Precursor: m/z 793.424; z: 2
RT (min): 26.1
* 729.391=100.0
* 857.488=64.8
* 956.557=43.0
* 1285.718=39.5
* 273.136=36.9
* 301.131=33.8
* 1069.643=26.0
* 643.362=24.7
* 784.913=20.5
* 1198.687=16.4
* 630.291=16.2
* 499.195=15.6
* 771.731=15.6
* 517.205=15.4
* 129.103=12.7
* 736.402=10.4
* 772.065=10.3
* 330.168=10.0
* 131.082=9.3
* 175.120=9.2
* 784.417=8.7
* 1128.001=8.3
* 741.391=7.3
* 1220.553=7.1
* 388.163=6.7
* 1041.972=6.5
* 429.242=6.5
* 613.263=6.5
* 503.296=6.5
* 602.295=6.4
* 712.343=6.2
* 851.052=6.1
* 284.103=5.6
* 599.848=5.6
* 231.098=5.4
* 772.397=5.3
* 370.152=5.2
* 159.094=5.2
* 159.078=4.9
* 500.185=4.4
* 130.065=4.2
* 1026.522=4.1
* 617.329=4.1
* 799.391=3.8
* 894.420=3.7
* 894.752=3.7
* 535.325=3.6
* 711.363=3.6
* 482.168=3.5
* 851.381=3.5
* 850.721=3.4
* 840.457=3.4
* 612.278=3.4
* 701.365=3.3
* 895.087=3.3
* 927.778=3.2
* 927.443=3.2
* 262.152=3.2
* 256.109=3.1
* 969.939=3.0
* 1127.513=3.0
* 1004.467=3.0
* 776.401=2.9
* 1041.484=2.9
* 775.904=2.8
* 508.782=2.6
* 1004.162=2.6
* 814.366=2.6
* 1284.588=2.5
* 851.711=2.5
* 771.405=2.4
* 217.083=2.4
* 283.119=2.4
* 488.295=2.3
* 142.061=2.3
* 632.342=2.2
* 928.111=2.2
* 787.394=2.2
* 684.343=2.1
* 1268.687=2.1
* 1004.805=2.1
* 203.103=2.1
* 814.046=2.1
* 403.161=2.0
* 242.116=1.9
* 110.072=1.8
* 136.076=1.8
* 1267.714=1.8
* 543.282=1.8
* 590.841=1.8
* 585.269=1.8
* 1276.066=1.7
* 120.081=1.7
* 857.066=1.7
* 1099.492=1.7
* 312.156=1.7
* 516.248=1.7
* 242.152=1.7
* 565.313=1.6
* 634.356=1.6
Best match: NWSELVKPEQISR (almost certain)
Molecular formula: C70H112N20O22 | Theoretical neutral mass: 1584.8260 Da | Share of listed intensity explained: 71% | Cleavages seen: 11 of 12 | Protein match: DNA-directed RNA polymerase subunit alpha (rpoA, Q72CF4) | Location: 14-26 | Species: Nitratidesulfovibrio vulgaris | Order not shown by the fragments: Q10-I11
Marked peaks: y6 at 729.391, y7 at 857.488, y8 at 956.557, y11 at 1285.718, a2 at 273.136, b2 at 301.131, y9 at 1069.643, y11^2+ at 643.362, p-NH3^2+ at 784.913, y10 at 1198.687, b5 at 630.291, b4-H2O at 499.195, b4 at 517.205, y12^2+ at 736.402, int SEL at 330.168, y1 at 175.120, p-H2O^2+ at 784.417, b3 at 388.163, b5-NH3 at 613.263, y4 at 503.296, a5 at 602.295, b2-NH3 at 284.103, y10^2+ at 599.848, b3-H2O at 370.152, imm. W at 159.094, b4-NH3 at 500.185, y9^2+ at 535.325, y7-NH3 at 840.457, b5-H2O at 612.278, y2 at 262.152, int SE at 217.083, b2-H2O at 283.119, y5 at 632.342, y11-NH3 at 1268.687, int WSE at 403.161, y11-H2O at 1267.714, y10-H2O^2+ at 590.841, int SEL-H2O at 312.156, int WSEL at 516.248, int QI at 242.152, y11-H2O^2+ at 634.356

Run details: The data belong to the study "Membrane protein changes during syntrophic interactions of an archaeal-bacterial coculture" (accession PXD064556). The study's record names Nitratidesulfovibrio vulgaris str. Hildenborough and Methanococcus maripaludis S2. Recorded for this sample: material: whole cells; medium: CCMA medium, anaerobic, 37 °C; time: stationary phase. Digestion was done with trypsin. The spectra come from Orbitrap Exploris 480, and fragmentation was by HCD.